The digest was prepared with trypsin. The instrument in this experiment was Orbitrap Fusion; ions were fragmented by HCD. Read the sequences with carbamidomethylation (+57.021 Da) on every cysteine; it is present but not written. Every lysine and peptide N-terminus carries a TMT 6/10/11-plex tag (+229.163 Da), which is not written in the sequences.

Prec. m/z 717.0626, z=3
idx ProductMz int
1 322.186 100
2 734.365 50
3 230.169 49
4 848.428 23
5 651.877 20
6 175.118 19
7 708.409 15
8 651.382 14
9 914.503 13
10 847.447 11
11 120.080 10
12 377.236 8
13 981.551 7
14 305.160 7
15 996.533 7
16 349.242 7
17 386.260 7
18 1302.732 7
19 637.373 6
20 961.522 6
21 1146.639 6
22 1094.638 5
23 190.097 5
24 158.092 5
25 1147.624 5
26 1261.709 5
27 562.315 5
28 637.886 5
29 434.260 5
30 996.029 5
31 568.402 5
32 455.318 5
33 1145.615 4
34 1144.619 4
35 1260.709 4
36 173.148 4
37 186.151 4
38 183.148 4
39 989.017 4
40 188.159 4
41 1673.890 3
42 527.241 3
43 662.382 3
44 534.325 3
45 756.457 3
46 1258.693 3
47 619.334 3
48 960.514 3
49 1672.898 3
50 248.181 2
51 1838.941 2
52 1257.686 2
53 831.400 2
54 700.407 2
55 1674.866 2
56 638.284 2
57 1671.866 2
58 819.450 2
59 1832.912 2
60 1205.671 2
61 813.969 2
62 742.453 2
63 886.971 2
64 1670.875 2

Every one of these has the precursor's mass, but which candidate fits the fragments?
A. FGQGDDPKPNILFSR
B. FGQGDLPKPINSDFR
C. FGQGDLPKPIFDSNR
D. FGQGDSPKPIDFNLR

The answer is FGQGDLPKPINSDFR, option B.

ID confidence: high
Annotated peaks:
175.12  y1
322.19  y2
638.28  y5
848.43  y7
1205.67  y8
1302.73  y9
651.88  y9^2+
708.41  y10^2+
886.97  y14^2+
377.24  b1
434.26  b2
562.32  b3
619.33  b4
734.37  b5
847.45  b6
651.38  b8^2+
756.46  b10^2+
914.50  b13^2+
158.09  y1-17
305.16  y2-17
831.40  y7-17
349.24  a1
534.33  a3
819.45  a6
455.32  int PK
527.24  int PINSD
568.40  int LPK
120.08  immonium F
230.17  tag ion